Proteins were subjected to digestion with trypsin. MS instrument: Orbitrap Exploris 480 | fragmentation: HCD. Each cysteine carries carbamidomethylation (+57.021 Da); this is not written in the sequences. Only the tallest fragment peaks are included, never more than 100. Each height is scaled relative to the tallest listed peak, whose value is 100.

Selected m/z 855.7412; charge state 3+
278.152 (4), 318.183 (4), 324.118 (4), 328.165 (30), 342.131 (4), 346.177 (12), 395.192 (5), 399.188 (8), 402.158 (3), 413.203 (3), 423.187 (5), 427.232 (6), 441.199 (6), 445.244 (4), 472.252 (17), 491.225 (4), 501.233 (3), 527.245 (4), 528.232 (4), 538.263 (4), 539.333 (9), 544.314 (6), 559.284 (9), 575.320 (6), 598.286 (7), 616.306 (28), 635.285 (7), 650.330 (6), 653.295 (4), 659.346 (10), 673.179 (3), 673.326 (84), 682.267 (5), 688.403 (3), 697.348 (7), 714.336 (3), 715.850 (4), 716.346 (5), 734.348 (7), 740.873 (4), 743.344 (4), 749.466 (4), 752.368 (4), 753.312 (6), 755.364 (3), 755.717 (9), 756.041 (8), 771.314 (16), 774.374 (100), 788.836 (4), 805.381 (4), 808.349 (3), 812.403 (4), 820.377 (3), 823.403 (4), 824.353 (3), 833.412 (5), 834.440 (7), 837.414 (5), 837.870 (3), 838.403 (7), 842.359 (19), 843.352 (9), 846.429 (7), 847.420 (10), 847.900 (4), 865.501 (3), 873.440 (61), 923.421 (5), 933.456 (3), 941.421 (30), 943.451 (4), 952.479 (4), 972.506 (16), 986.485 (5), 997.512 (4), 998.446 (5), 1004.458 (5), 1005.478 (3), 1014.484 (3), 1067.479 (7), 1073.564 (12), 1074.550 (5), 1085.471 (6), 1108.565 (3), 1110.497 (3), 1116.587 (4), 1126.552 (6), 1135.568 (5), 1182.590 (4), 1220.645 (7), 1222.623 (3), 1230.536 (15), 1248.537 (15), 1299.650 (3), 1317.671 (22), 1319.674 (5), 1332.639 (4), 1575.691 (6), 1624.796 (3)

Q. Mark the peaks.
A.
ion	m/z
y4	472.252
y5	559.284
y6	616.306
y7	673.326
y8	774.374
y9	873.440
y10	972.506
y11	1073.564
y12	1220.645
y13	1317.671
y13^2	659.346
y14^2	740.873
y16	1624.796
b3	342.131
b4	441.199
b5	528.232
b8	771.314
b9	842.359
b10	941.421
b11	998.446
b12	1085.471
b13	1248.537
y6-H2O	598.286
y7-H2O^2	328.165
y13-H2O	1299.650
y13-H2O^2	650.330
b3-H2O	324.118
b4-H2O	423.187
b7-H2O	682.267
b8-H2O	753.312
b9-H2O	824.353
b10-H2O	923.421
b12-H2O	1067.479
b13-H2O	1230.536
b16-H2O	1575.691
a4	413.203
PFT internal	346.177
DPVS internal	399.188
PFTV internal	445.244
PVSDGA internal	527.245
PFTVV internal	544.314

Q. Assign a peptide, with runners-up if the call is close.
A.
#1 EDPVSDGAAVGSYPFTVVTGGSPEAR (prob. 0.99)